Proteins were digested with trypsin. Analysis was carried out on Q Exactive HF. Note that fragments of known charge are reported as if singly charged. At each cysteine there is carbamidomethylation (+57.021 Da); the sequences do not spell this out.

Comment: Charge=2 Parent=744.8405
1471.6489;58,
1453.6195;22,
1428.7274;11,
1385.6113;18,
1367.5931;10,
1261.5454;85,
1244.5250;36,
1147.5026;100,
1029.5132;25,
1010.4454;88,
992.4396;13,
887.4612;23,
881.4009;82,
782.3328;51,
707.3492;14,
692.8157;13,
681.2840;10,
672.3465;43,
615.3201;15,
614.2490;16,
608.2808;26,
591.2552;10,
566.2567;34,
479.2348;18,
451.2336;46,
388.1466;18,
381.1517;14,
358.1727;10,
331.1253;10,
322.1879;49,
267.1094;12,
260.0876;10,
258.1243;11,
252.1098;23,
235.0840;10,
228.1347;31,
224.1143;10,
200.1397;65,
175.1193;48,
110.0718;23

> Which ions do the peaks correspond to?
- 110.0718: immonium H
- 175.1193: y1
- 200.1397: a2
- 224.1143: int(NH-CO)
- 228.1347: b2
- 252.1098: int(NH)
- 267.1094: int(HE)
- 322.1879: y2
- 381.1517: int(NHE)
- 451.2336: y3
- 479.2348: b4
- 566.2567: y4
- 591.2552: b5-NH3
- 608.2808: b5
- 681.2840: y5
- 707.3492: b6
- 782.3328: y6
- 881.4009: y7
- 992.4396: y8-H2O
- 1010.4454: y8
- 1147.5026: y9
- 1244.5250: y10-NH3
- 1261.5454: y10

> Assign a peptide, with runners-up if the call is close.
NINHEVTDDEFR (prob. 99%)

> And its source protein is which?
Polyadenylate-binding protein (SMACR_03445, A0A8S8ZXM2), residues 248 to 259.

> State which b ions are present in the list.
b2, b4, b5 and b6.

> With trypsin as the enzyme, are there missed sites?
None.